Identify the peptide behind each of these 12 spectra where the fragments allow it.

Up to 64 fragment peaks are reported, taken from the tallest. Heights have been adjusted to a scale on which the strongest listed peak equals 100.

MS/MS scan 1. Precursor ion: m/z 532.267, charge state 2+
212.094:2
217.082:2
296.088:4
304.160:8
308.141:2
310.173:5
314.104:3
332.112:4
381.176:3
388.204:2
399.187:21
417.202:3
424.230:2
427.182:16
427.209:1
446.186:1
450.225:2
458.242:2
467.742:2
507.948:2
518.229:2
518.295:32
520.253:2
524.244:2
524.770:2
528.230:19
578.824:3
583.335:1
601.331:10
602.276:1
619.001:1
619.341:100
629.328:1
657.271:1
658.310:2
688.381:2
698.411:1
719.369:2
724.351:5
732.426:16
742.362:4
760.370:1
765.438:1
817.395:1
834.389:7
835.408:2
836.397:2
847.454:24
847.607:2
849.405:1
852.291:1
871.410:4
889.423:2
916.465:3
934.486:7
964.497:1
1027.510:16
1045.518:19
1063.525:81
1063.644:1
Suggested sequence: ESDITK(hib)ER
Assignment confidence: probable, 90%
Competing matches: -
Fragment annotation: y2 304.160 | y3 518.295 | y4 619.341 | y4++ 310.173 | y5 732.426 | y6 847.454 | y6++ 424.230 | y7 934.486 | y7++ 467.742 | b2 217.082 | b3 332.112 | b6 760.370 | b7 889.423 | y4-H2O 601.331 | y7-H2O 916.465 | b4-H2O 427.182 | b5-H2O 528.230 | b6-H2O 742.362 | b7-H2O 871.410 | precursor 1063.525

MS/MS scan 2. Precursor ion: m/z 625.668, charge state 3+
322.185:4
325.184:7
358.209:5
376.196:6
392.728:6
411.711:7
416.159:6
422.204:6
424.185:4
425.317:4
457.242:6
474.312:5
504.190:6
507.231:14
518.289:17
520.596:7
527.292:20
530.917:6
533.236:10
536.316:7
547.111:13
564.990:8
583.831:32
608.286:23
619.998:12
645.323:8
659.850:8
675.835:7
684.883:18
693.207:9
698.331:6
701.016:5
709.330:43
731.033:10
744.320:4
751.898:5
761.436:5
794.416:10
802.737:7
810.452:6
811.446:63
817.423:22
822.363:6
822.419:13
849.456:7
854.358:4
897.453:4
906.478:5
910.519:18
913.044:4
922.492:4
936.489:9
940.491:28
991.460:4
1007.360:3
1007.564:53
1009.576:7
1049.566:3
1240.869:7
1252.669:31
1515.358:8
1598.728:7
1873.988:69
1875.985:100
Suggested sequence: LQM(ox)K(hib)HLSLLTTMSNR
Assignment confidence: favoured, 65%
Competing matches: -
Fragment annotation: y3 376.196 | y4 507.231 | y5 608.286 | y6 709.330 | y7 822.419 | y7++ 411.711 | y13++ 817.423 | b7 940.491 | b8++ 527.292 | b9++ 583.831 | b11++ 684.883 | b7-H2O 922.492 | b8-H2O++ 518.289 | precursor-NH3+++ 619.998

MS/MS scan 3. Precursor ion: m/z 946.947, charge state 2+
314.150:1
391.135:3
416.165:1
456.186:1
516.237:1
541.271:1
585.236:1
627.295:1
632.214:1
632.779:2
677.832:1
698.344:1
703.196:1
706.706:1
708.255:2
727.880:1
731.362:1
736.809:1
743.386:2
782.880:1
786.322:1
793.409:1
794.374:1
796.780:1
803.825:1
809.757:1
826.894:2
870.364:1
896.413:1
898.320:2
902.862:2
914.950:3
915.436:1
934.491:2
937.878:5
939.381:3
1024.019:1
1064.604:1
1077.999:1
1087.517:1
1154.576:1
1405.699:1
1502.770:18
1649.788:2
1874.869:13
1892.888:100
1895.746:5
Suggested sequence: QDM(ox)PPPGGYGPIDYK(hib)R
Assignment confidence: outside chance, 35%
Competing matches: -
Fragment annotation: y7 934.491 | y9 1154.576 | y12 1405.699 | y14 1649.788 | b5 585.236

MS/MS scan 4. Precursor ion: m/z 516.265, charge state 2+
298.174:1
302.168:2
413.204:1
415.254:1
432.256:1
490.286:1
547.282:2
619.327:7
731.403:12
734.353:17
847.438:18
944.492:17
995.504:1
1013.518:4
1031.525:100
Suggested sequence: SPLDEK(hib)EK
Assignment confidence: probable, 85%
Competing matches: SPLDEKEK(hib) (outside chance, 5%)
Fragment annotation for the first candidate: y3 490.286 | y4 619.327 | y5 734.353 | y6 847.438 | y7 944.492 | b3 298.174 | b4 413.204 | precursor 1031.525

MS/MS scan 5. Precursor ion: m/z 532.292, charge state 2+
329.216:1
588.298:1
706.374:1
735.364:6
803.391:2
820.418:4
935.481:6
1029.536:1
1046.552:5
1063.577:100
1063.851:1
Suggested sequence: KK(lac)FTENPK
Assignment confidence: favoured, 70%
Competing matches: -
Fragment annotation: y5 588.298 | y6 735.364 | y7 935.481 | b2 329.216 | b5 706.374 | b6 820.418 | b6-NH3 803.391 | precursor 1063.577

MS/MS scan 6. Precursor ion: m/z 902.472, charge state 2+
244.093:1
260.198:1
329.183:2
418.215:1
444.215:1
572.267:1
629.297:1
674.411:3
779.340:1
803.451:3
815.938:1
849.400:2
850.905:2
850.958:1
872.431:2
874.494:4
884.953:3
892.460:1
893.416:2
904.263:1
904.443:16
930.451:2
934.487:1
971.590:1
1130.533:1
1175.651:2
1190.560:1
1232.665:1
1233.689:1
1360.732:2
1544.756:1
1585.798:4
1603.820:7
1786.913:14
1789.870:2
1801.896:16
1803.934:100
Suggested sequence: SLQDQGSK(hib)AEDSVLLK
Assignment confidence: probable, 90%
Competing matches: -
Fragment annotation: y2 260.198 | y6 674.411 | y7 803.451 | y8 874.494 | y10 1175.651 | y11 1232.665 | y12 1360.732 | y14 1603.820 | b3 329.183 | b4 444.215 | b5 572.267 | b6 629.297 | b8 930.451 | b10 1130.533 | b14 1544.756 | y14-H2O 1585.798 | precursor 1803.934

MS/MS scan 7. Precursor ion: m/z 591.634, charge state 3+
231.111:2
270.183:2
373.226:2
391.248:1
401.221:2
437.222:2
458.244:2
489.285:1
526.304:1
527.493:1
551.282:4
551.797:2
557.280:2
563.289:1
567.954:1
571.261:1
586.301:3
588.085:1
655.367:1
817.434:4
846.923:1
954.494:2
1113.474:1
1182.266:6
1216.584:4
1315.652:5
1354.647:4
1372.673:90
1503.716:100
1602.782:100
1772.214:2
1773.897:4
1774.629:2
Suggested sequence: GIVMGVDFHYQK(hib)HR
Assignment confidence: probable, 85%
Competing matches: -
Fragment annotation: y3 526.304 | y5 817.434 | y6 954.494 | y7++ 551.282 | y8 1216.584 | y9 1315.652 | y10 1372.673 | y11 1503.716 | y12 1602.782 | b3 270.183 | b4 401.221 | b5 458.244 | a4 373.226

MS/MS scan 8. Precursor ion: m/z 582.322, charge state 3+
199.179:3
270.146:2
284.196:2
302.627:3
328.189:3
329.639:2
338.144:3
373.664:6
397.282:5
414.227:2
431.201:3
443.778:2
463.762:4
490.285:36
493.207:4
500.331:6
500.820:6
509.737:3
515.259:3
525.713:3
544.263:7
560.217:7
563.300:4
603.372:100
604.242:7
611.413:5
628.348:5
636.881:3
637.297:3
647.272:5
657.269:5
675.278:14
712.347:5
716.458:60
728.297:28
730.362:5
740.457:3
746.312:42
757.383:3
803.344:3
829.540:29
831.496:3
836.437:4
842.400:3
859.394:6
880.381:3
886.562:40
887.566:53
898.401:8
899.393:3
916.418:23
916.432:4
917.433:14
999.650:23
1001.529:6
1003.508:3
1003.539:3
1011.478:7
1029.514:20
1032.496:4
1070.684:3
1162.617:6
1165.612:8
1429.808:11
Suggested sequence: ESVC(cam)QAALGLILK(hib)EK
Assignment confidence: probable, 90%
Competing matches: -
Fragment annotation: y3 490.285 | y4 603.372 | y5 716.458 | y6 829.540 | y7 886.562 | y7++ 443.778 | y8 999.650 | y8++ 500.331 | y9 1070.684 | y12 1429.808 | b5 604.242 | b6 675.278 | b7 746.312 | b8 859.394 | b9 916.418 | b10 1029.514 | b6-H2O 657.269 | b7-H2O 728.297 | b9-H2O 898.401 | b9-NH3 899.393 | b10-H2O 1011.478 | internal LGL 284.196 | internal LGLI 397.282

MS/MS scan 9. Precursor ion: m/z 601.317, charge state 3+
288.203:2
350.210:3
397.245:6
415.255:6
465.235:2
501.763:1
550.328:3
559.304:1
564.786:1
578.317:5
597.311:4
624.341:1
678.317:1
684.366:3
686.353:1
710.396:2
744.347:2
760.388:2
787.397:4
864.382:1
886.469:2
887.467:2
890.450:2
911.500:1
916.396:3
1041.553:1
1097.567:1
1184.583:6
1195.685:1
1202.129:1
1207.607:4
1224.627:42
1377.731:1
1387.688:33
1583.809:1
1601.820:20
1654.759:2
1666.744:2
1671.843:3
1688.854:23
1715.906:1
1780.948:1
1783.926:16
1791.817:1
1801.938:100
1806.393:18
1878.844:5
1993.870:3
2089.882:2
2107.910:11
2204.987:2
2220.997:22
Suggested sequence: LSK(hib)YPSENLHDAITK
Assignment confidence: uncertain, 40%
Competing matches: -
Fragment annotation: y6 684.366 | y8 911.500 | y11 1224.627 | y12 1387.688 | y13 1601.820 | y14 1688.854 | b3 415.255 | b4 578.317 | y11-NH3 1207.607 | y13-H2O 1583.809 | y14-NH3 1671.843 | b3-H2O 397.245 | a4 550.328 | precursor 1801.938 | internal SK(hib)Y 465.235

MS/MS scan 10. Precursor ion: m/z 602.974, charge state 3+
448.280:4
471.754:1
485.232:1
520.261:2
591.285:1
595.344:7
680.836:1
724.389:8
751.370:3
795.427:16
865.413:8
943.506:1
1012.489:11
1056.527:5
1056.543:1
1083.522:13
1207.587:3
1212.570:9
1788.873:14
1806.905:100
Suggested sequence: KHPDSSVNFAEFSK(hib)K
Assignment confidence: uncertain, 40%
Competing matches: -
Fragment annotation: y3 448.280 | y4 595.344 | y5 724.389 | y6 795.427 | y7++ 471.754 | y8 1056.543 | b7 751.370 | b8 865.413 | b9 1012.489 | b10 1083.522 | b11 1212.570 | y8-NH3++ 520.261 | precursor 1806.905

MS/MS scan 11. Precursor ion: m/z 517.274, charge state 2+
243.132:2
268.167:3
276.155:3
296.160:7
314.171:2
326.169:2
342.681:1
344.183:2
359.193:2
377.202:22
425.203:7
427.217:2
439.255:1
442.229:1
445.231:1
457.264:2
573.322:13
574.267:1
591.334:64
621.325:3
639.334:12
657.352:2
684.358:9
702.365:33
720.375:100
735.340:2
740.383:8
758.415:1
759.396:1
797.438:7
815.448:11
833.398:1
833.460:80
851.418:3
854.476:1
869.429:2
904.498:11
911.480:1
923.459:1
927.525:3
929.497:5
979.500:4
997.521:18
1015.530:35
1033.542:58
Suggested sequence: EALEK(hib)TEK
Assignment confidence: probable, 90%
Competing matches: -
Fragment annotation: y2 276.155 | y3 377.202 | y4 591.334 | y5 720.375 | y6 833.460 | y7 904.498 | b3 314.171 | y3-H2O 359.193 | y4-H2O 573.322 | y5-H2O 702.365 | y6-H2O 815.448 | b3-H2O 296.160 | b4-H2O 425.203 | b5-H2O 639.334 | b6-H2O 740.383 | b7-H2O 869.429 | precursor 1033.542 | internal LE 243.132 | internal EK(hib)-H2O 326.169 | internal EK(hib) 344.183 | internal EK(hib)T-H2O 427.217 | internal LEK(hib)-H2O 439.255 | internal EK(hib)T 445.231 | internal LEK(hib) 457.264 | internal EK(hib)TE 574.267

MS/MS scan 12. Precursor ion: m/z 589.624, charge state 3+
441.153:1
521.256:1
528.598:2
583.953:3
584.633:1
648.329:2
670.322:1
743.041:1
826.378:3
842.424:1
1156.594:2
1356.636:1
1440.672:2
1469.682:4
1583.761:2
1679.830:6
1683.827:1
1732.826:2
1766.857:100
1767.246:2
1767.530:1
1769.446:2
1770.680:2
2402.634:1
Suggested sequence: SPLNK(lac)TEVHESYYK
Assignment confidence: outside chance, 35%
Competing matches: -
Fragment annotation: y6 826.378 | y11 1469.682 | y13 1679.830 | b7 842.424 | b12-NH3 1440.672 | precursor-NH3+++ 583.953 | precursor 1766.857

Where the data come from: The biological source of the sample is Mus musculus. Proteolytic enzyme: trypsin. Measured on timsTOF Pro. Multiply charged fragments may be listed at their singly charged m/z, since the data were charge-deconvoluted.